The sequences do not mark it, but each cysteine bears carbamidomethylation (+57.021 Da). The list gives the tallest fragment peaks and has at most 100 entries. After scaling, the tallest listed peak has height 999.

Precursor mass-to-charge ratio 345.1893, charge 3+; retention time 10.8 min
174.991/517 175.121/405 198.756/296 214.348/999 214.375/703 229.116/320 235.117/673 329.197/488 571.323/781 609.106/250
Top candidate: LDPHNKPGR, 98%
Mods: none
Elemental formula: C44H72N16O13
Bond coverage: 4 of 8
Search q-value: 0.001
Taxon: Mycobacterium tuberculosis
Neutral mass: 1032.546 Da
Matched peaks: y1 (175.121), b2 (229.116), y3 (329.197), y5 (571.323)

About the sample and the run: Sampled organism(s): Mycobacterium tuberculosis. The sample: material: cells; medium: Middlebrook 7H9 with OADC; extract: whole-cell lysate, in-gel trypsin digest. Digestion protease: trypsin. Instrument = Q Exactive.